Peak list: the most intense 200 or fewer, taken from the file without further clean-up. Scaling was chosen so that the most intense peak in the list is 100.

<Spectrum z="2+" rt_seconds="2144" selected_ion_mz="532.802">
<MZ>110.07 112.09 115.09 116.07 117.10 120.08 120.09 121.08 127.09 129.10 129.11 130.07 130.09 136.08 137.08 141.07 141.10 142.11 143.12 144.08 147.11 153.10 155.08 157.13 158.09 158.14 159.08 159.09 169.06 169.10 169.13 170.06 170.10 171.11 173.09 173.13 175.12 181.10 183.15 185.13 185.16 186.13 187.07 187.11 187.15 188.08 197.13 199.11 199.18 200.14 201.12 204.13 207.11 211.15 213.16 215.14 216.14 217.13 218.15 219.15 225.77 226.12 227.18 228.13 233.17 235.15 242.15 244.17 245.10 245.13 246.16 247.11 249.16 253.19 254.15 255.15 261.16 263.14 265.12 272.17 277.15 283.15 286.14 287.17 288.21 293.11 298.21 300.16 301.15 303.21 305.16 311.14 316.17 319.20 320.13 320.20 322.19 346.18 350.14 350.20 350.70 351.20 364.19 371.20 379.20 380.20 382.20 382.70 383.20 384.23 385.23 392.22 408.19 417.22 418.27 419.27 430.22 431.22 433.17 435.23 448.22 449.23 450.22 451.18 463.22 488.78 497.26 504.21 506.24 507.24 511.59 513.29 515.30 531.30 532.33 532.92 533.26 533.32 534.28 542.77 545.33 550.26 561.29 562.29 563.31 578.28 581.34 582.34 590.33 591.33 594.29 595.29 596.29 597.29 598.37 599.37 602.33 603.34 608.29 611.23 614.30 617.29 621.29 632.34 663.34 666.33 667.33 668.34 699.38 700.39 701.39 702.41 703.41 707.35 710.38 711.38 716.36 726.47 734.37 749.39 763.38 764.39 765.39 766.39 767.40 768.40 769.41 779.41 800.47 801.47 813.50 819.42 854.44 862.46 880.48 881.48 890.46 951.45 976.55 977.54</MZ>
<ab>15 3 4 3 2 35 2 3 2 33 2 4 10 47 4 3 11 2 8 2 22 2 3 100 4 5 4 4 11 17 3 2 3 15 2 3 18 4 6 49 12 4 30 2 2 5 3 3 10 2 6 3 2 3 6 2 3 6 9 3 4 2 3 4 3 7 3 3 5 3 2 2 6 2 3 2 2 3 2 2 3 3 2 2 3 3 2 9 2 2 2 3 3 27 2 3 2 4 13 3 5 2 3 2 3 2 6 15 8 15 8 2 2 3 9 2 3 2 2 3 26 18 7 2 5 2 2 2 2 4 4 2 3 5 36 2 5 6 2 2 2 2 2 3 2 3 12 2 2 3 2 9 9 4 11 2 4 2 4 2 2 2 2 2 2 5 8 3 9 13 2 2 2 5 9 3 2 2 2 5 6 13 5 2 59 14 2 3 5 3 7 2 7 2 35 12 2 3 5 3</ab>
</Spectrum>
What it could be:
- ALLGEYVTAK - 99%
Modifications: none
Formula: C49H81N11O15
Theoretical neutral mass: 1063.5914 Da
Intensity explained: 38%
Cleavages seen: 8 of 9
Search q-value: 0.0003
Order taken from the database: A1-L2
Ions assigned:
y1-H2O: 129.10
y1-NH3: 130.09
imm(Y): 136.08
imm(Y) isotope: 137.08
y1: 147.11
a2: 157.13
a2 isotope: 158.14
b2: 185.13
y2-H2O: 200.14
y2-NH3: 201.12
y2: 218.15
b3: 298.21
y3: 319.20
y3 isotope: 320.20
internal YVT-H2O: 346.18
internal GEY: 350.14
internal YVT: 364.19
y4: 418.27
y4 isotope: 419.27
internal YVTA: 435.23
internal LGEY: 463.22
y5: 581.34
y5 isotope: 582.34
y6: 710.38
y6 isotope: 711.38
y7-H2O: 749.39
y7: 767.40
y7 isotope: 768.40
y7 2nd isotope: 769.41
y8: 880.48
y8 isotope: 881.48
Likely also present: EGLPAFPM[Oxidation]GK, charge 2, m/z 531.77; its peaks: b2 187.07, y2 204.13, b3 300.16, y4 448.22, y5 595.29, y6 666.33, y7 763.38

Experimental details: enzyme=trypsin. Fragmented by HCD.